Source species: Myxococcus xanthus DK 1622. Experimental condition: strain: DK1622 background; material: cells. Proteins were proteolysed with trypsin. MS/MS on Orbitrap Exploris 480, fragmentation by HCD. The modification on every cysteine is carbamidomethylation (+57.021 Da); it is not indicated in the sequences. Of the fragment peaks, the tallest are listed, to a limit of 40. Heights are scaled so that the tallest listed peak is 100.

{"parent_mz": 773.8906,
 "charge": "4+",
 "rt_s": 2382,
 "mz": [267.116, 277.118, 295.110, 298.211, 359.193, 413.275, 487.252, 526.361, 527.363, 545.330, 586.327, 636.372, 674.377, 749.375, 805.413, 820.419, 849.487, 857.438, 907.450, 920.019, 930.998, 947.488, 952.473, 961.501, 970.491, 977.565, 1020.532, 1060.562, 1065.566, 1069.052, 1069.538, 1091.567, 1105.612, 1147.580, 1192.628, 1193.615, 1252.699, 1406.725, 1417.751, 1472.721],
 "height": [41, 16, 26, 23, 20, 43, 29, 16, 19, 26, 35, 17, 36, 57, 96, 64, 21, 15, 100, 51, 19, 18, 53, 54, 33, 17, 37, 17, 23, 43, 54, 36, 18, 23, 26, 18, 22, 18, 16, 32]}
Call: LLAVNDADGTIFNGDGIDVTALSAYVQDPK
ID confidence: very likely
Modifications: none | Molecular formula: C136H214N34O48 | Monoisotopic mass: 3091.5350 Da | Precursor error: -0.5 ppm | Species: Myxococcus xanthus | Observed mass: 3091.533 Da
Peaks accounted for: 298.211 is b3 | 359.193 is y3 | 487.252 is y4 | 586.327 is y5 | 749.375 is y6 | 820.419 is y7 | 907.450 is y8 | 952.473 is b10-H2O | 970.491 is b10 | 1020.532 is y9 | 1065.566 is b11-H2O | 1091.567 is y10 | 1192.628 is y11 | 1406.725 is y13
Likely co-fragmented peptide: AIFEFKLPDLGEGVMEGELVK, 3+, precursor 774.41. Ions: 545.330 is y5 | 805.413 is y7 | 849.487 is b7 | 961.501 is y9 | 1472.721 is y14